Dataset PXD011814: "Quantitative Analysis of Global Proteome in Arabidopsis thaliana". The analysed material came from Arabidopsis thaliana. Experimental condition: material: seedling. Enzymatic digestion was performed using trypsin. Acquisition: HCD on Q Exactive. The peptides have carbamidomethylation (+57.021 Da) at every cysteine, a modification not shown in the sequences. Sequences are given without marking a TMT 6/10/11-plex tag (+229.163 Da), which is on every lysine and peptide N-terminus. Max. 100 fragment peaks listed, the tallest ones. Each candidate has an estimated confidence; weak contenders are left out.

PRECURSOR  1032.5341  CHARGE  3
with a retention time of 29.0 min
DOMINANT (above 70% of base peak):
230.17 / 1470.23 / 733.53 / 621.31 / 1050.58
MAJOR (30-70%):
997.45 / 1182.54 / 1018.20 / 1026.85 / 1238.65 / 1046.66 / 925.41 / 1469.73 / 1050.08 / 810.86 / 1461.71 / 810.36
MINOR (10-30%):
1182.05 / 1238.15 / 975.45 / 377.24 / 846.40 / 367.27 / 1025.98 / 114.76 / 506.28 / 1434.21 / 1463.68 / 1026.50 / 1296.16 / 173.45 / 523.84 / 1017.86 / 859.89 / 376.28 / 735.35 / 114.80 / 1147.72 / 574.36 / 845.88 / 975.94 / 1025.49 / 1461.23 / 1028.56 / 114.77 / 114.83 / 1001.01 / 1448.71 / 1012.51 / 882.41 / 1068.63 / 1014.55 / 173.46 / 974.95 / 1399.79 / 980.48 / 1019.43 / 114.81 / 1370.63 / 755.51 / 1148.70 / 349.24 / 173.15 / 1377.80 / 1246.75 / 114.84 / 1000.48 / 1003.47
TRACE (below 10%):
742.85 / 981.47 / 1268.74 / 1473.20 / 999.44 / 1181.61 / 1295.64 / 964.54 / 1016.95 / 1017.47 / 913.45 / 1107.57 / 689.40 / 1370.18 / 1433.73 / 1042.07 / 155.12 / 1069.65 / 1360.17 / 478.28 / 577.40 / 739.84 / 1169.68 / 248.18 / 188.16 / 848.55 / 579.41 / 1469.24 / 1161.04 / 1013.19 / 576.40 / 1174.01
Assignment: no confident match